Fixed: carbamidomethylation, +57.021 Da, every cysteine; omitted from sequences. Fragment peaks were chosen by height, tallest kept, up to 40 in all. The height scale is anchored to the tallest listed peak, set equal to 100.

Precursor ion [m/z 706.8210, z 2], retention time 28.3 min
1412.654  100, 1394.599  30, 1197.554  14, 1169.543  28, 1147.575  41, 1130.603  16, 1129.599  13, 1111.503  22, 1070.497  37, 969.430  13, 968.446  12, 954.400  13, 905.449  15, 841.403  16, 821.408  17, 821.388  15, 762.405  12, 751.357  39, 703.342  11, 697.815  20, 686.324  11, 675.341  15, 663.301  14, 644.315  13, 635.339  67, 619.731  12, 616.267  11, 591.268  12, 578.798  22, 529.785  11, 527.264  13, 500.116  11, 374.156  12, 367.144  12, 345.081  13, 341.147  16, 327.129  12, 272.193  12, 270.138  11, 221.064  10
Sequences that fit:
1. SQGATM[+15.9949]ADVVMMR (confidence 90%)
PTMs: oxidation on M6
Elemental formula: C55H97N17O20S3
Theoretical neutral mass: 1411.6258 Da
Error: +1.2 ppm
Matched intensity: 29%
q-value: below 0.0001
Protein: Endoribonuclease L-PSP (CCNA_01143, A0A0H3C8R2)
Position in protein: 86-98
Neutral mass: 1411.627 Da
Residues whose order the peaks leave open: S1-Q2, G3-T5, A7-D8, V9-R13
Ions assigned: 635.339 (y5) | 697.815 (precursor-H2O++) | 821.408 (y7) | 968.446 (y8) | 1197.554 (y11) | 1412.654 (precursor)

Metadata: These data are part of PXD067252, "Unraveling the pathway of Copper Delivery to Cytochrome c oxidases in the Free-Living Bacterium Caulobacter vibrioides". The analysed material came from Caulobacter vibrioides NA1000. Peptides were produced with trypsin as the protease. Instrument of acquisition: timsTOF Pro.